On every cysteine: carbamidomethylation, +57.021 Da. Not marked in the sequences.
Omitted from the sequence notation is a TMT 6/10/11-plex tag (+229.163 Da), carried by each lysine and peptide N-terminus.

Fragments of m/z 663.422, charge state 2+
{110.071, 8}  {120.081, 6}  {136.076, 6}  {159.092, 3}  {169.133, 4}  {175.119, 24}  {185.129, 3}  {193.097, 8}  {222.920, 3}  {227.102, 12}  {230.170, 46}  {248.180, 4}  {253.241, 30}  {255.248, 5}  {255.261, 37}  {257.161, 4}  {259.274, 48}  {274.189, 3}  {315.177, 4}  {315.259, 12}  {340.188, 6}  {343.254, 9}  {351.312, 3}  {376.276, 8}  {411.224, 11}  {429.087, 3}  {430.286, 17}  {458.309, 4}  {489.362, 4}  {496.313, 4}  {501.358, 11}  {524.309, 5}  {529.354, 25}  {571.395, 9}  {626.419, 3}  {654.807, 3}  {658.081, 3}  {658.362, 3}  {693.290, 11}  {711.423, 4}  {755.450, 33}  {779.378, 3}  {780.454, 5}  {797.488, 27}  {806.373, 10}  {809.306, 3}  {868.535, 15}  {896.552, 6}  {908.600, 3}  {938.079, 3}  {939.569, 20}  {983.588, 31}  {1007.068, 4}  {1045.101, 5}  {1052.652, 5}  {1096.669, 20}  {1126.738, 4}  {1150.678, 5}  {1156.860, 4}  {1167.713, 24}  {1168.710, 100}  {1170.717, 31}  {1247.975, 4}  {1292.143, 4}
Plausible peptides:
#1 ISVPELALVR [confident]
PTMs: only the fixed ones
Chemical formula: C58[13C]4H109N14[15N]O16
Theoretical neutral mass: 1324.8281 Da
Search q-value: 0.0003
Species: Mytilus galloprovincialis
Order not fixed by the main ion series: P4-E5
Assigned peaks:
175.12: y1
230.17: cleaved tag
257.16: y2-NH3
274.19: y2
315.26: a1
340.19: int. PEL
343.25: b1
411.22: int. PELA
430.29: b2
458.31: y4
501.36: a3
524.31: int. PELAL
529.35: b3
571.40: y5
755.45: b5
780.45: y7-NH3
797.49: y7
868.54: b6
896.55: y8
939.57: b7
983.59: y9
1052.65: b8

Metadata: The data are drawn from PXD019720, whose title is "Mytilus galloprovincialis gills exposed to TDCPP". The material is from Mytilus galloprovincialis. The proteins were cleaved with trypsin. Analysis was carried out on LTQ Orbitrap Elite.